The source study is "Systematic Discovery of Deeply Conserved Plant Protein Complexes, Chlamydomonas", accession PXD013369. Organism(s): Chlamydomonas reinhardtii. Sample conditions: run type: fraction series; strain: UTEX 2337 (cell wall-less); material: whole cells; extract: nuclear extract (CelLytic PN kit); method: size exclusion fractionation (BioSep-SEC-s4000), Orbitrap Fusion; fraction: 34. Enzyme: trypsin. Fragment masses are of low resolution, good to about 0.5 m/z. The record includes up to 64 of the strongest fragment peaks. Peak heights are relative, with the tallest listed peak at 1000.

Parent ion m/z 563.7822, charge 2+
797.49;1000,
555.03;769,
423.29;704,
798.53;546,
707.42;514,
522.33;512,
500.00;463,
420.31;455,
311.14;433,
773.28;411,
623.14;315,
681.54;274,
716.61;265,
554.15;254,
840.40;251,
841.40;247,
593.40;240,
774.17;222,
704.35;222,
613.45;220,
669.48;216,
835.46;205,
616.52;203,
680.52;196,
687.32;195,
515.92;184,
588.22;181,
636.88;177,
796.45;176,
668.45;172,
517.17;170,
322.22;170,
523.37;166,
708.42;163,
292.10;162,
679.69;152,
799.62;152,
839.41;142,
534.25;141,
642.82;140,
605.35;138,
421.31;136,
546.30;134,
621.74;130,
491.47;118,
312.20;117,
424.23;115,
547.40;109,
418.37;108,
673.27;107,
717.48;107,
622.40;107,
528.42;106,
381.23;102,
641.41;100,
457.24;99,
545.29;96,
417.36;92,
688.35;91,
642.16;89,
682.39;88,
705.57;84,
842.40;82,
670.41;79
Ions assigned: b3 292.10; y2 322.22; y7(2+) 418.37; b4 420.31; b4+i 421.31; y3 423.29; y3+i 424.23; y8(2+) 500.00; y4 522.33; y4+i 523.37; y9(2+) 528.42; b5 534.25; p-H2O(2+) 555.03; y5 593.40; b6 605.35; b7-NH3 687.32; b7-NH3+i 688.35; b7 704.35; y6 707.42; y6+i 708.42; y7 835.46
Candidate: AGYQNAVTFR - 99%
PTMs: none
Molecular formula: C50H75N15O15
Theoretical neutral mass: 1125.5567 Da
Intensity explained: 40%
Bond coverage: 8 of 9
From protein: Chitinase domain-containing protein 1 (CHLRE_03g200650v5, A8IXP6)
Species: Chlamydomonas reinhardtii
Neutral mass: 1125.550 Da
Residues the ladder does not order: F9-R10